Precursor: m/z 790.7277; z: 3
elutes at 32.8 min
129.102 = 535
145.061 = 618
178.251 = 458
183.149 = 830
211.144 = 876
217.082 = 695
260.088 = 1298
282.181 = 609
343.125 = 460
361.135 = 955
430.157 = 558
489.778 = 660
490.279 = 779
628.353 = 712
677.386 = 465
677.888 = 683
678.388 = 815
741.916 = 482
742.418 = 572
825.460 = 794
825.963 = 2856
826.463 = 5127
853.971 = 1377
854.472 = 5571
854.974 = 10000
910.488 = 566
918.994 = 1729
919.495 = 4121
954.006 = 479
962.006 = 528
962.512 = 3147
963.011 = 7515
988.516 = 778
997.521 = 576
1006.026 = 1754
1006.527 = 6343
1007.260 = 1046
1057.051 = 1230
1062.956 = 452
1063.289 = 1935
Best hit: SGDTSSEGPAQVYLPGRGPPLRE (high)
PTMs: none
Monoisotopic mass: 2369.1612 Da
Share of listed intensity explained: 14%
Bonds covered: 8 of 22
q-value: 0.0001
Protein's organism: Homo sapiens
Neutral mass: 2369.161 Da
Labelled peaks: 145.061 is b(2) | 260.088 is b(3) | 343.125 is b(4)-H2O | 361.135 is b(4) | 430.157 is b(5)-H2O | 489.778 is y(9)++ | 490.279 is y(9)++ 13C | 677.386 is y(12)++ | 677.888 is y(12)++ 13C | 678.388 is y(12)++ 13C2 | 825.460 is y(15)++ | 853.971 is y(16)++ | 962.006 is y(18)++

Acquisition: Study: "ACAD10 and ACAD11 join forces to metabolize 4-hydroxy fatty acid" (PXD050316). Organism(s): Homo sapiens. Recorded for this sample: material: cell lysate affinity pull-down; extract: anti-HA pull-down. The protein sample was treated with Glu-C for digestion. Spectra from Orbitrap Fusion Lumos, fragmentation method HCD.